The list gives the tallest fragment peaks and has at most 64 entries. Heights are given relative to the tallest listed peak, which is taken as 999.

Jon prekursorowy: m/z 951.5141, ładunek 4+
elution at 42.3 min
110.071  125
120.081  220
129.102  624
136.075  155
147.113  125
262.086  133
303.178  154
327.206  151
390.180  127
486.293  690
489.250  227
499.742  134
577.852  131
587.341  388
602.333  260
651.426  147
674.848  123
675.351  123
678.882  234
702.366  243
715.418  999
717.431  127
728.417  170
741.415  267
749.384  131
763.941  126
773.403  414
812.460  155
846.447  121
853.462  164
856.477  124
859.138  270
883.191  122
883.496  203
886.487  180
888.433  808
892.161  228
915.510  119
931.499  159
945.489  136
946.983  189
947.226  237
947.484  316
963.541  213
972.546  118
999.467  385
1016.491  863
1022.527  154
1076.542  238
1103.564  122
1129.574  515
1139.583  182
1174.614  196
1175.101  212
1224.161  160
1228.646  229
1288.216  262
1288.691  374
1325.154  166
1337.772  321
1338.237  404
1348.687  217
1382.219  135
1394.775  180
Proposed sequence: M[Oxidation]NKVLIPTKLSDVAANTLKTAGYEVIQDADTPLEK [99%]
Mods: oxidation on M1 | Formula: C167H280N42O56S | Calculated monoisotopic mass: 3802.0074 Da | Precursor error: +5.2 ppm | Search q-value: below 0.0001 | Source protein: D-3-phosphoglycerate dehydrogenase (Amuc_0705, B2UQ07) | Protein's organism: Akkermansia muciniphila | Stretches of unproven order: M1-N2, P7-L10, S11-D12, T17-L18, K19-E24, P32-E34
Ions assigned: y1-H2O 129.102 | imm(Y) 136.075 | y1 147.113 | b2 262.086 | internal PTK 327.206 | b3 390.180 | y4 486.293 | b4 489.250 | y9-H2O++ 499.742 | b10++ 577.852 | y5 587.341 | b5 602.333 | b12++ 678.882 | y6 702.366 | b6 715.418 | b13++ 728.417 | b14++ 763.941 | y7 773.403 | b16++ 856.477 | b24+++ 859.138 | y8 888.433 | b25+++ 892.161 | b18++ 963.541 | b27+++ 972.546 | y9-NH3 999.467 | y9 1016.491 | y20++ 1103.564 | y10 1129.574 | y22++ 1174.614 | y11 1228.646 | y25++ 1325.154

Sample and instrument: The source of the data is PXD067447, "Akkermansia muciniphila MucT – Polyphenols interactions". Sample origin: Akkermansia muciniphila ATCC BAA-835. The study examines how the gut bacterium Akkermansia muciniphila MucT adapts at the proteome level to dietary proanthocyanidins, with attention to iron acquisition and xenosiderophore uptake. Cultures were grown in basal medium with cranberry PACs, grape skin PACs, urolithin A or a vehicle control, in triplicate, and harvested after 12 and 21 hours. Experimental condition: strain: MucT (ATCC BAA-835); material: cells; medium: basal medium; treatment: vehicle control; time: 21 h. Protein cleavage by trypsin. MS2 spectra: HCD, acquired on Orbitrap Exploris 480.